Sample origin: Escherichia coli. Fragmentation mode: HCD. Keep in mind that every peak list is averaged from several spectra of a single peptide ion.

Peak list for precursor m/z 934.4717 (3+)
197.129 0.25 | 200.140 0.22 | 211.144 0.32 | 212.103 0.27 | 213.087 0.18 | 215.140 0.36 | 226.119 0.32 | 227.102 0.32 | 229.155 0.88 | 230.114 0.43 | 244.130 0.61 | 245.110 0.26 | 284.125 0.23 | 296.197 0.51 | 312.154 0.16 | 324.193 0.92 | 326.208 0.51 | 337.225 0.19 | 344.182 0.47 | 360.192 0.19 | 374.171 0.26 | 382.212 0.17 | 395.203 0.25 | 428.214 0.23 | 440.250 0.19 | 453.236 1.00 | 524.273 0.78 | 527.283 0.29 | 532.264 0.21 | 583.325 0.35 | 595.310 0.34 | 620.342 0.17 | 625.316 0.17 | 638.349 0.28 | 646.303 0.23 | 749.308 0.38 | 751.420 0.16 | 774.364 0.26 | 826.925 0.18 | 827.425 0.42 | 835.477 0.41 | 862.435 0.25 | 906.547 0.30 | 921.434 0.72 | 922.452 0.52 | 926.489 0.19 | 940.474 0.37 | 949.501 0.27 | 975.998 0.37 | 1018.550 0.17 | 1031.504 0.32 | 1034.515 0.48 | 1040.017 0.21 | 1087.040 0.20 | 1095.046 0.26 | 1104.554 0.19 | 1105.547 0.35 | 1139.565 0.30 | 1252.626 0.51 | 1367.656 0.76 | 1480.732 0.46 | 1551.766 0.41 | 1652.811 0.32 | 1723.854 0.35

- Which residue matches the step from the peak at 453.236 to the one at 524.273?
  The gap comes to 71.037. The residue that fits is alanine (A), residue mass 71.037.

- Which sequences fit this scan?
    Q(pyro)LVEAAQQAGVATAIDFAIFQNHGYR	99%

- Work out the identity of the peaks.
  197.13 a2, 226.12 internal ATA-H2O, 244.13 internal ATA, 296.20 a3, 324.19 b3, 395.20 y3, 453.24 b4, 524.27 b5, 532.26 y4, 595.31 b6, 646.30 y5, 774.36 y6, 826.93 y14^2, 862.44 y15^2, 921.43 y7, 922.45 b9, 940.47 y17^2, 976.00 y18^2, 1031.50 y19-NH3^2, 1034.52 y8, 1040.02 y19^2, 1095.05 y20-H2O^2, 1105.55 y9, 1139.57 y21^2, 1252.63 y10, 1367.66 y11, 1480.73 y12, 1551.77 y13, 1652.81 y14, 1723.85 y15

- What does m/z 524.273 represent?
  It is b5 at m/z 524.273: the first 5 residues (QLVEA), charge 1+.

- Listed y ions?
  y3, y4, y5, y6, y7, y8, y9, y10, y11, y12, y13, y14, y15, y17, y18, y19 and y21.

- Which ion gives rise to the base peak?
  The annotation at m/z 453.236 is b4, which stands for the first 4 residues (QLVE), charge 1+.

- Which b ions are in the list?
  b3, b4, b5, b6 and b9.